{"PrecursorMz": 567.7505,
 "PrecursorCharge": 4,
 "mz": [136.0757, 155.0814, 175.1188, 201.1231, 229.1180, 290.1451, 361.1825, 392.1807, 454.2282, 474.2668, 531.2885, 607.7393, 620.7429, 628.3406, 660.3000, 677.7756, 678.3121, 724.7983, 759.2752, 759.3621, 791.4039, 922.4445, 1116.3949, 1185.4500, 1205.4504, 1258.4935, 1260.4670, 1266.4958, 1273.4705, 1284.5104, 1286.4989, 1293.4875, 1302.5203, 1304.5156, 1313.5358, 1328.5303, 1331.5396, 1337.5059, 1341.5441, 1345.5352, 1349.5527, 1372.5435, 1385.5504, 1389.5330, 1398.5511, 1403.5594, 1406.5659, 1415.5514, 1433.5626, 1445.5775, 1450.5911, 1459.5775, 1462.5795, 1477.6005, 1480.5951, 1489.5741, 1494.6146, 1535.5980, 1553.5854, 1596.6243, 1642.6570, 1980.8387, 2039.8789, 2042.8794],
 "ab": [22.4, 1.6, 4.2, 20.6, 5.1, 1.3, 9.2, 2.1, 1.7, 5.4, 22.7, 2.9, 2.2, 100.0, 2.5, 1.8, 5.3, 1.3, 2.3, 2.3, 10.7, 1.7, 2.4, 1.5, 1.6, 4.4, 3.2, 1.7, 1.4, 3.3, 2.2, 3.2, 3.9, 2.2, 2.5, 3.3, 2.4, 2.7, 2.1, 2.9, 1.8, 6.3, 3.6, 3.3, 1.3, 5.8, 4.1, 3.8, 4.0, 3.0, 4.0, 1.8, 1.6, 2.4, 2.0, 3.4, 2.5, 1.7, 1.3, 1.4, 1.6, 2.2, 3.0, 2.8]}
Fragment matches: -
Possible sequences: no confident match

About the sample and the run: Sample species: Mus musculus. Protein digestion was performed with trypsin. MS instrument: Orbitrap Fusion Lumos. Fragment peaks have been charge-reduced to 1+ wherever their charge could be determined.